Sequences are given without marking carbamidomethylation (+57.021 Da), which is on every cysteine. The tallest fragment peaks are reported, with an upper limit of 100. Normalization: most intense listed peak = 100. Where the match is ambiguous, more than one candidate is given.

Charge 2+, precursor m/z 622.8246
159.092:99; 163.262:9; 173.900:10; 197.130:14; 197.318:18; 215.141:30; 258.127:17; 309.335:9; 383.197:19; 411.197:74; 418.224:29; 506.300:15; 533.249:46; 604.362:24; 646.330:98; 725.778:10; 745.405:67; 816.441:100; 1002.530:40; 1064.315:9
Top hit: ELWAVLN[Deamidated]GWR
Chance of being right: 99%
Modifications: deamidation on N7
Chemical formula: C59H85N15O15
Calculated monoisotopic mass: 1243.6350 Da
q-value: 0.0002
Protein: Sorcin (SRI, P30626)
Location: 97-106
Neutral mass: 1243.635 Da
Interpreted peaks:
y3 +GWR 418.224
y4 +N[Deamidated] 533.249
y5 +L 646.330
y6 +V 745.405
y7 +A 816.441
y8 +W 1002.530
a2 215.141
internal WA 258.127
imm. W 159.092

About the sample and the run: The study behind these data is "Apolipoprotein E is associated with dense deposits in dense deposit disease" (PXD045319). Organism of origin: Homo sapiens. Sample conditions: material: laser-microdissected glomeruli (FFPE kidney biopsy); clinical group: C3 glomerulonephritis. Cleavage enzyme: trypsin.